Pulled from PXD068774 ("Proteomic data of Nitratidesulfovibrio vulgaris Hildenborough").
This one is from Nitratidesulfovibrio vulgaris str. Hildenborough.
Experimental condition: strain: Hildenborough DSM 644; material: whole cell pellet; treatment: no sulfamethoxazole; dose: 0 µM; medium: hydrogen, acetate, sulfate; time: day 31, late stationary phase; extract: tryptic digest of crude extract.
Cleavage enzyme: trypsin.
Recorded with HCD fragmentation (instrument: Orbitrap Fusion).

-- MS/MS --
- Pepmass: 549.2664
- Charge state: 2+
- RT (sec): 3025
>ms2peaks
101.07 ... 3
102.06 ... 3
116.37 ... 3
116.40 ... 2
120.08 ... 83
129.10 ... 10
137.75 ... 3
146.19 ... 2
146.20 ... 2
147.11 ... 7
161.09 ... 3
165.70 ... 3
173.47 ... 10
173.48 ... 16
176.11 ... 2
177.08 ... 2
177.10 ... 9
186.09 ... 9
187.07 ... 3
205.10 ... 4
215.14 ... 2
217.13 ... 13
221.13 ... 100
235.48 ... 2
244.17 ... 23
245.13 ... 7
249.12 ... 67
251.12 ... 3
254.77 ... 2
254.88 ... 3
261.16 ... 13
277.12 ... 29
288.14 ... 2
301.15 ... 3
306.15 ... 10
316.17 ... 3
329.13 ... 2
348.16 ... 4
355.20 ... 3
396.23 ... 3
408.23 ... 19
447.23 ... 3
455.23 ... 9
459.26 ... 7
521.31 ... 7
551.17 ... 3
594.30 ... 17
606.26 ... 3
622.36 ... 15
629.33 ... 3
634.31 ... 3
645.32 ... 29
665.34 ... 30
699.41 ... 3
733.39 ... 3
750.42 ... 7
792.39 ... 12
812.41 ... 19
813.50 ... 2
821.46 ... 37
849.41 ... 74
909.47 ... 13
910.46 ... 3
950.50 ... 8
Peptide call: TFGFGESQPK (prob. 99%)
Modifications: none
Formula: C50H72N12O16
Monoisotopic mass: 1096.5189 Da
Cleavages seen: 6 of 9
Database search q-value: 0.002
Observed mass: 1096.518 Da
Termini: one end was not made by the enzyme
Stretches of unproven order: T1-F2, G5-E6, S7-Q8
Ions assigned:
221.13,a2
120.08,immonium F
849.41,y8
249.12,b2
645.32,y6
244.17,y2
792.39,y7
306.15,b3
129.10,y1-H2O
177.10,int. FG-CO
459.26,y4
147.11,y1
205.10,int. FG
102.06,immonium E
355.20,y3-NH3
101.07,immonium Q
187.07,int. GE
288.14,b3-H2O